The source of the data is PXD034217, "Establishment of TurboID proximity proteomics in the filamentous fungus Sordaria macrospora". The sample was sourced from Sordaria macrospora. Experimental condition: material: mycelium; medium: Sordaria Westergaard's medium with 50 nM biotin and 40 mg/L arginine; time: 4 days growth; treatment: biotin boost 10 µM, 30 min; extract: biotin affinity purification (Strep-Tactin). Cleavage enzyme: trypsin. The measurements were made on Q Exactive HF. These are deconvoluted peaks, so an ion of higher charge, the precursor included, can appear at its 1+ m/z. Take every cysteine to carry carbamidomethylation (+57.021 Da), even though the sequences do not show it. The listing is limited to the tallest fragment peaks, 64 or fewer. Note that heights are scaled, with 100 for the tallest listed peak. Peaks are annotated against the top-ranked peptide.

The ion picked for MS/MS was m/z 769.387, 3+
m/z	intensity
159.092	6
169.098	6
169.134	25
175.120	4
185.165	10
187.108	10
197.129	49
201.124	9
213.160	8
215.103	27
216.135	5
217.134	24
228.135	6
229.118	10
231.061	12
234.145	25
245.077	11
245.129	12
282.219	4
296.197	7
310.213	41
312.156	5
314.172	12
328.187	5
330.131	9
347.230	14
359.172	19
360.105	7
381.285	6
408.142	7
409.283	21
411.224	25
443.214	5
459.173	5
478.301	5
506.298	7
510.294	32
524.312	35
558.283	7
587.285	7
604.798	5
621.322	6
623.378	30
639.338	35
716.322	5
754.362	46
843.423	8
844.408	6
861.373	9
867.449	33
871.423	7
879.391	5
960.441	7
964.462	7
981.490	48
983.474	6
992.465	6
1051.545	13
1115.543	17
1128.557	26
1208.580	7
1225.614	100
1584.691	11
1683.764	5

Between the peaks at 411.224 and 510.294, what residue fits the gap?
With a residue mass of 99.068, valine (V) matches the gap of 99.070.

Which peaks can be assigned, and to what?
234.15: y2
347.23: y3
639.34: y5
754.36: y6
867.45: y7
981.49: y8
1128.56: y9
1225.61: y10
1683.76: y14
215.10: b2
314.17: b3
411.22: b4
510.29: b5
623.38: b6
216.14: y2-H2O
621.32: y5-H2O
964.46: y8-NH3
1208.58: y10-NH3
604.80: y10-NH3^2+
187.11: a2
169.13: int. VP-CO
185.17: int. VI-CO
197.13: int. VP
201.12: int. LS
213.16: int. VI
217.13: int. PF-CO
228.14: int. NL
229.12: int. LD
231.06: int. DD
245.08: int. DE
245.13: int. PF
296.20: int. VPV
310.21: int. PVI
312.16: int. DVP
328.19: int. IVD
330.13: int. VDD
359.17: int. PFN
360.11: int. DDE
408.14: int. DEY
409.28: int. VPVI
443.21: int. IVDD
459.17: int. VDDE
524.31: int. PVIVD
587.29: int. PFNLD
716.32: int. PFNLDE

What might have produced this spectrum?
VDVPVIVDDEPFNLDEYLSK
Certainty: confident, 99%

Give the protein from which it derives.
Ubiquitin carboxyl-terminal hydrolase (SMACR_09023, A0A8S8ZXH7), residues 544 to 563.

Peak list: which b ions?
b2, b3, b4, b5 and b6.